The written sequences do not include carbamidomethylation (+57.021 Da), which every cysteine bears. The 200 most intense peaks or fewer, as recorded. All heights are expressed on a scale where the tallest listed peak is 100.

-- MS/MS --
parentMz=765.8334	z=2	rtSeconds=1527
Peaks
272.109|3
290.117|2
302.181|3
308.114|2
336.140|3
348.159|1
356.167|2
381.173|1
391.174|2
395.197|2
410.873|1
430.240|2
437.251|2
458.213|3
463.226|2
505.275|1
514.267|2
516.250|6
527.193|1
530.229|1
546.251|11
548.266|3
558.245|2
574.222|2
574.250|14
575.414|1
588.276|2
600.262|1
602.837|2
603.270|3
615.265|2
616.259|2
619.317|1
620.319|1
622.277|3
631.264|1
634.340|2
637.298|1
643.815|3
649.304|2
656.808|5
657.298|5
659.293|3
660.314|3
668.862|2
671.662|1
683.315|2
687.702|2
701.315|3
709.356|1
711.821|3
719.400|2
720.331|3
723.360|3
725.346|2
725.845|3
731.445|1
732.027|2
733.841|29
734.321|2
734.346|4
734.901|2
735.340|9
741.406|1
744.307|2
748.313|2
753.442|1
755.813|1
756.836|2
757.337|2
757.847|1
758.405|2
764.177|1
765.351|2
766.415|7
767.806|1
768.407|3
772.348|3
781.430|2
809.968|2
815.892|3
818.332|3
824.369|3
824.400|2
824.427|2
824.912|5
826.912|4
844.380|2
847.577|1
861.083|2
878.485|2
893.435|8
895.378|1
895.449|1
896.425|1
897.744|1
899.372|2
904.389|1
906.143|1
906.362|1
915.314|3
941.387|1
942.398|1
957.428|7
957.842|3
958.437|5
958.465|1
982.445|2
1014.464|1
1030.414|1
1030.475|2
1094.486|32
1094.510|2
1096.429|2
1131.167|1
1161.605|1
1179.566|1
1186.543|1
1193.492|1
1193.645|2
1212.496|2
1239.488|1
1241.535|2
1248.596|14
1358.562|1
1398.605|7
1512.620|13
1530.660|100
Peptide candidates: {"MSAFHGQM[+15.9949]GMYVR": "weak", "MSAFHGQMGM[+15.9949]YVR": "weak"}
Protein: Probable glycine dehydrogenase (decarboxylating) subunit 2 (gcvPB, Q9A354)
Species: Caulobacter vibrioides
Marked peaks (first sequence):
- b3-H2O, 272.109
- b3, 290.117
- y3, 437.251
- a5, 546.251
- b5, 574.250
- a6, 603.270
- b6, 631.264
- y11(2+), 656.808
- precursor-CH4SO(2+), 733.841
- precursor-CH4SO(2+)+i, 734.346
- precursor-H2O(2+), 756.836
- precursor-H2O(2+)+i, 757.337
- y6, 772.348
- y8-CH4SO, 893.435
- b8, 906.362
- y8, 957.428
- y8+i, 958.437
- y9, 1094.486
- b11-CH4SO, 1193.492
- b11-H2O, 1239.488
- y11-CH4SO, 1248.596
- precursor, 1530.660

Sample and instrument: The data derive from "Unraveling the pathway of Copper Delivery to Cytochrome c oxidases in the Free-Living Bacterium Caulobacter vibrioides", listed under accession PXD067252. In terms of species, the sample is from Caulobacter vibrioides NA1000. Recorded for this sample: strain: NA1000; material: whole cells. The proteins underwent trypsin digestion. Data were collected on timsTOF Pro.